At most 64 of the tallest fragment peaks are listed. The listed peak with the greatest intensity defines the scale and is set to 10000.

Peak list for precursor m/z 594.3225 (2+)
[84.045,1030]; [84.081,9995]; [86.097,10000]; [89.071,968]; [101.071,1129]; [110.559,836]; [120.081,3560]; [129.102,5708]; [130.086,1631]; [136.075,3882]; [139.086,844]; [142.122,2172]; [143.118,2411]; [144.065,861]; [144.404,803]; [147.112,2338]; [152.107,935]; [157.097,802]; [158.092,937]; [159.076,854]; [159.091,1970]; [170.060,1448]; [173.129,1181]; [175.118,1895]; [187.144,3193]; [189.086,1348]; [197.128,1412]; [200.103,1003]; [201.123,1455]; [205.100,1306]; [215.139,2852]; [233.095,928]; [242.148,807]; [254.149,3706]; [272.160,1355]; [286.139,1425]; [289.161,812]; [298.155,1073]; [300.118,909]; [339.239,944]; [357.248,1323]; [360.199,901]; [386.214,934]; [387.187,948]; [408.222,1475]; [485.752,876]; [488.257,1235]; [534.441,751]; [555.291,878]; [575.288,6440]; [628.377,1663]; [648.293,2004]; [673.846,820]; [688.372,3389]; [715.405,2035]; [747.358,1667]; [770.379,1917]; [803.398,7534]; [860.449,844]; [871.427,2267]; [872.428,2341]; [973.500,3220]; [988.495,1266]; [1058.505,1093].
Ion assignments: 175.118 -> y1, 289.161 -> y3, 360.199 -> y4, 488.257 -> y5, 575.288 -> y6, 688.372 -> y7, 803.398 -> y8, 973.500 -> y10, 215.139 -> b2, 272.160 -> b3, 158.092 -> y1-NH3, 197.128 -> b2-H2O, 254.149 -> b3-H2O, 187.144 -> a2, 286.139 -> internal GID, 387.187 -> internal TGID, 84.045 -> Q-NH3 immonium, 86.097 -> L/I immonium, 101.071 -> Q immonium
Matches: {"LTGIDISQAGGR": "99%"}
Modified residues: none; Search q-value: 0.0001; Species: Sparus aurata; Neutral mass: 1186.630 Da; Stretches of unproven order: L1-T2
Likely also present: AQQLVMMPNR, 2+, precursor 594.31. Ions: 200.103 -> b2, 386.214 -> y3, 648.293 -> y5, 747.358 -> y6, 860.449 -> y7

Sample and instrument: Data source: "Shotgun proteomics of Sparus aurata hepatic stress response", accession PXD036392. Organism(s): Sparus aurata. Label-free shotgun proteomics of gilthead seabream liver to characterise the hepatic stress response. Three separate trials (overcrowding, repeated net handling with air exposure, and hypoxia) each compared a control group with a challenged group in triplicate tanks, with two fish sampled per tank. Conditions of this sample: material: liver; trial: overcrowding; time: 54 days. Proteins were digested with trypsin. Spectra from Q Exactive.